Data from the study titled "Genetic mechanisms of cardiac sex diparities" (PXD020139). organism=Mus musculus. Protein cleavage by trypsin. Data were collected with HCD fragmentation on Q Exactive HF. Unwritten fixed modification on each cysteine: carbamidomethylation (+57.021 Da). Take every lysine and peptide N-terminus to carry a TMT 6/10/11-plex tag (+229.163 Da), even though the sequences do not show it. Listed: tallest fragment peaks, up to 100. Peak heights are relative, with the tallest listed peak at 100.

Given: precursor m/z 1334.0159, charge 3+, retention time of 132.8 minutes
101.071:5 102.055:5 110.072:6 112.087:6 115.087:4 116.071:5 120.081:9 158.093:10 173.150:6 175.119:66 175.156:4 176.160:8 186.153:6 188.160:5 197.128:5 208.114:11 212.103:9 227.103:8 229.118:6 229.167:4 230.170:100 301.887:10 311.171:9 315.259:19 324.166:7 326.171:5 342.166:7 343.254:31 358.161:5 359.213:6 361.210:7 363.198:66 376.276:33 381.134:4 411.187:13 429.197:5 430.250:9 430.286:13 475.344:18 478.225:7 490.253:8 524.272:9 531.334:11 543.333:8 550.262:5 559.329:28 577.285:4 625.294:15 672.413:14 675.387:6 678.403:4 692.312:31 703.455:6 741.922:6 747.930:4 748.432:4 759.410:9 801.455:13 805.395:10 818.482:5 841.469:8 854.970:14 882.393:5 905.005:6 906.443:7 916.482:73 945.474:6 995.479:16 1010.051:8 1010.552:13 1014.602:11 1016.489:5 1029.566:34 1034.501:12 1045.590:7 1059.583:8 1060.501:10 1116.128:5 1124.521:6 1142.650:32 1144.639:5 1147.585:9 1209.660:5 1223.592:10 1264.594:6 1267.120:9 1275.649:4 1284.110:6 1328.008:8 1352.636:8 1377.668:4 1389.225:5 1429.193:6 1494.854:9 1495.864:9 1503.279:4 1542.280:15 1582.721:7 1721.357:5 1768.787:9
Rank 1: LSELEDLLPSRPEVPNVIGETEEVELQEFDSTR isolated at M+1 [0.90]
Modified residues: only the fixed ones; Calculated monoisotopic mass: 3998.0211 Da
Annotated peaks: 230.170: tag ion, 916.482: b6, 363.198: y3, 175.119: y1, 1029.566: b7, 1142.650: b8, 343.254: b1, 559.329: b3, 315.259: a1, 995.479: y8, 1542.280: y27++, 625.294: y5, 672.413: b4, 854.970: b13++, 430.286: b2, 801.455: b5, 1010.552: b16++ M+1, 531.334: a3, 158.093: y1-NH3, 1223.592: y10, 1768.787: y15, 120.081: immonium F, 311.171: int. VPN, 212.103: int. PN, 227.103: int. PE, 1010.051: b16++, 1328.008: precursor-NH3+++, 1352.636: y11, 1059.583: b17++, 1582.721: y13, 478.225: y4, 112.087: immonium R-NH3, 741.922: b11++, 1429.193: y25++, 1124.521: y9, 229.118: int. DL, 358.161: int. LED, 882.393: y7, 1116.128: b18++, 197.128: int. VP, 1144.639: b19++, 102.055: immonium E, 101.071: immonium Q, 326.171: int. PEV